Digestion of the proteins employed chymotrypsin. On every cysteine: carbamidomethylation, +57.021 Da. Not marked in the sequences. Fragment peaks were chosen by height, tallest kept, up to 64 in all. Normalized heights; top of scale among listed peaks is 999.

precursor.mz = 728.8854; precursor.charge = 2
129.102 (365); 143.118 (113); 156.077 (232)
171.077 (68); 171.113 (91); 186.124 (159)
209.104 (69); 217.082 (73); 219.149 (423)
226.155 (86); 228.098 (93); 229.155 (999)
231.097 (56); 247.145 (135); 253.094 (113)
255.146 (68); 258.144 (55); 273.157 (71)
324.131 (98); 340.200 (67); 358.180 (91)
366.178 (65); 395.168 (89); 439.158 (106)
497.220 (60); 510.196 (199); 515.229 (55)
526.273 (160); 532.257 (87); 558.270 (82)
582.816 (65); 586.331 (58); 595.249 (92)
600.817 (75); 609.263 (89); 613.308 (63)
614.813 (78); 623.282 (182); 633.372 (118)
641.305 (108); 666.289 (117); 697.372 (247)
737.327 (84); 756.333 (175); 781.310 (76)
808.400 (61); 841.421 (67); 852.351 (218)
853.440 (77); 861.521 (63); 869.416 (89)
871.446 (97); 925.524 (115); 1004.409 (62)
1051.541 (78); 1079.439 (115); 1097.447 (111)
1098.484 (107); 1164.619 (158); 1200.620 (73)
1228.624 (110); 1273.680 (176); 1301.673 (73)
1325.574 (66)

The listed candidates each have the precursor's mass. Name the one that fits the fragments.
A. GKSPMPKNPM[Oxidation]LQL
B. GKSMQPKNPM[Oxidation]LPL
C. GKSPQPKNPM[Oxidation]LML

B
For the b and y ions, the match counts are 2 for A, 10 for B and 2 for C.

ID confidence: 99%
Peak assignments: 186.12 [b2] | 229.16 [y2] | 255.15 [b3-H2O] | 273.16 [b3] | 340.20 [PKN internal] | 358.18 [PM[Oxidation]L internal] | 515.23 [b5-NH3] | 532.26 [b5] | 558.27 [b10^2] | 586.33 [y5] | 614.81 [b11^2] | 697.37 [PKNPM[Oxidation]L internal] | 853.44 [b8-H2O] | 861.52 [y8-CH4SO] | 871.45 [b8] | 925.52 [y8] | 1051.54 [b10-CH4SO] | 1164.62 [b11-CH4SO] | 1200.62 [a11] | 1228.62 [b11]